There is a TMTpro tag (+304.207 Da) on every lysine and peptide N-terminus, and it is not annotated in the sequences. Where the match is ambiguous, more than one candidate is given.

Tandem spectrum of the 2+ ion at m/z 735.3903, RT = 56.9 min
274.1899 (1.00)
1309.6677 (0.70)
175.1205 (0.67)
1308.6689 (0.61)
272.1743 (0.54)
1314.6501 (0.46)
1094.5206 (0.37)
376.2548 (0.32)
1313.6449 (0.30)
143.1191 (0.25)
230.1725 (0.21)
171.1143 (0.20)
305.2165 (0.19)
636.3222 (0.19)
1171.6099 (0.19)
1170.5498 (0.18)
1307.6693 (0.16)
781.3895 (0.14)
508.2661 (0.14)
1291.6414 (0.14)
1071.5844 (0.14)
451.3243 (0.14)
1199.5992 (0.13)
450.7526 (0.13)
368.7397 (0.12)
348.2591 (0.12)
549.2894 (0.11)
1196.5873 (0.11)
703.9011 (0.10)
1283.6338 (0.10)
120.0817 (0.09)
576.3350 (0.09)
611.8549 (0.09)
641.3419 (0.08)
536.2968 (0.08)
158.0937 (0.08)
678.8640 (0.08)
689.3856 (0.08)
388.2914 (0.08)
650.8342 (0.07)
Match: APSEASFSDVR (0.90)
Chemical formula: C57[13C]7H101N15[15N]2O22 | Mass error: +12.1 ppm | Explained intensity: 35% | Taxon: Mus musculus
Peak labels: {"274.1899": "y2", "175.1205": "y1", "1094.5206": "y10", "376.2548": "b1", "305.2165": "tag ion", "781.3895": "y7", "348.2591": "a1", "1196.5873": "b9", "120.0817": "Imm-F", "158.0937": "y1-NH3", "689.3856": "b4"}

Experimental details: Derived from Mus musculus. Digest: trypsin. Instrument and fragmentation method: Orbitrap Exploris 480, HCD.